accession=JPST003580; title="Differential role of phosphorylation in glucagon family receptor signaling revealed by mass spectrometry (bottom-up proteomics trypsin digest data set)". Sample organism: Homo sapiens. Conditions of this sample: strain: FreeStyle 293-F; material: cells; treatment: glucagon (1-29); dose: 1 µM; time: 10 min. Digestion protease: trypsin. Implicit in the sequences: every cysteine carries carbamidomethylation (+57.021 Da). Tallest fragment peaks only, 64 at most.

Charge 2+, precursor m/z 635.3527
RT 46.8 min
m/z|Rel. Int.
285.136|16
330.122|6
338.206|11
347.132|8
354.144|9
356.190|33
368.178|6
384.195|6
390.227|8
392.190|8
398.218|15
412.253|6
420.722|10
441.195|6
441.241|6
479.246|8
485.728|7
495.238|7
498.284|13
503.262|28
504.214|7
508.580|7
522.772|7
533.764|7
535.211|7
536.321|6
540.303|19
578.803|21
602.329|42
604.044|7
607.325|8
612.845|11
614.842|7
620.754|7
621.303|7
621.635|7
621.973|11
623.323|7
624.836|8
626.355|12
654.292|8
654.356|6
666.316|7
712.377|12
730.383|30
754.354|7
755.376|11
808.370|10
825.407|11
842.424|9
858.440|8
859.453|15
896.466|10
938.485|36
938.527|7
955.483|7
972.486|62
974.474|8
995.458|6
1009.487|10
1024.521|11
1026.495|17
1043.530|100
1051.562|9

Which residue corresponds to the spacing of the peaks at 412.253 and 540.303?
It works out to 128.050, which fits glutamine (Q) (residue mass 128.059).

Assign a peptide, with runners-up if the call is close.
LLANQQVFHIS [99%]

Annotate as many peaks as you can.
356.190 is y3+, 503.262 is y4+, 602.329 is y5+, 730.383 is y6+, 858.440 is y7+, 972.486 is y8+, 1043.530 is y9+, 578.803 is y10++, 412.253 is b4+, 540.303 is b5+, 1051.562 is b9+, 712.377 is y6-H2O+, 420.722 is y7-H2O++, 1026.495 is y9-NH3+, 626.355 is parent-H2O++, 398.218 is int(FHI)

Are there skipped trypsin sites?
Missed sites: 0.